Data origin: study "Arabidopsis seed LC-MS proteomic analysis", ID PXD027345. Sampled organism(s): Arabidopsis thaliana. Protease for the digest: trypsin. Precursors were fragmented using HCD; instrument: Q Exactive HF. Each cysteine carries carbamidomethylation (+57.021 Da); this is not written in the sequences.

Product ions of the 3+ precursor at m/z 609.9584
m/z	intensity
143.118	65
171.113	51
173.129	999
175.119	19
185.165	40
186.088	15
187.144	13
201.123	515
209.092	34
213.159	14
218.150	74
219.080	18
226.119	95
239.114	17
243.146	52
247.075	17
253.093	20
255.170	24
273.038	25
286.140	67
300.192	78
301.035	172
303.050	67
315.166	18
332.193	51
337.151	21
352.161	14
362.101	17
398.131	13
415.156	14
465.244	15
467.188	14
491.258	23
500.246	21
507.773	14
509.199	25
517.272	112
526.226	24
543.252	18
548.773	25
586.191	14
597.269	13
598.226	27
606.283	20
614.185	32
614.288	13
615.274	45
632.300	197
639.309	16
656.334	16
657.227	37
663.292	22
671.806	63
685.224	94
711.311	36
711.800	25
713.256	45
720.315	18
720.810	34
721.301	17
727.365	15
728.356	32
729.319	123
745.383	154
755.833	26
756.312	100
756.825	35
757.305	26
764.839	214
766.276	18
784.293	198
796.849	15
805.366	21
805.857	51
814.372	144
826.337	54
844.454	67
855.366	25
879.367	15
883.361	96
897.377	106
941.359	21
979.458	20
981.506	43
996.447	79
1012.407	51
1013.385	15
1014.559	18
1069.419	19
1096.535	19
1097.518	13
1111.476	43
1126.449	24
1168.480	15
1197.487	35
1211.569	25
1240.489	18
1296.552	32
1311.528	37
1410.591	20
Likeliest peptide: SLVADMDDHVLN(deam)GQNKA (0.98)
Modified residues: deamidation on N12 | Chemical formula: C75H122N22O29S | Theoretical neutral mass: 1826.8469 Da | Error: +3.5 ppm | Intensity explained: 64% | Measured neutral mass: 1826.853 Da | Order not fixed by the main ion series: S1-L2, G13-Q14, K16-A17
Interpreted peaks: 143.118 -> int(VA-CO) | 171.113 -> int(VA) | 173.129 -> a2 | 185.165 -> int(LV-CO) | 186.088 -> int(GQ) | 201.123 -> b2 | 213.159 -> int(LV) | 218.150 -> y2 | 219.080 -> int(DM-CO) | 243.146 -> int(NK) | 247.075 -> int(DM) | 253.093 -> int(DH) | 286.140 -> int(VAD) | 300.192 -> b3 | 315.166 -> y3-NH3 | 332.193 -> y3 | 352.161 -> int(DHV) | 362.101 -> int(DMD) | 415.156 -> int(N(deam)GQN) | 465.244 -> int(DHVL) | 467.188 -> int(DDHV) | 491.258 -> y9²⁺ | 500.246 -> y5-NH3 | 517.272 -> y5 | 543.252 -> y15³⁺ | 548.773 -> y10²⁺ | 606.283 -> y11²⁺ | 615.274 -> y6-NH3 | 632.300 -> y6 | 663.292 -> y12-NH3²⁺ | 671.806 -> y12²⁺ | 720.315 -> y13-H2O²⁺ | 720.810 -> y13-NH3²⁺ | 728.356 -> y7-NH3 | 729.319 -> y13²⁺ | 745.383 -> y7 | 755.833 -> y14-H2O²⁺ | 764.839 -> y14²⁺ | 796.849 -> b15-H2O²⁺ | 805.366 -> y15-H2O²⁺ | 805.857 -> b15²⁺ | 814.372 -> y15²⁺ | 844.454 -> y8 | 981.506 -> y9 | 1096.535 -> y10 | 1211.569 -> y11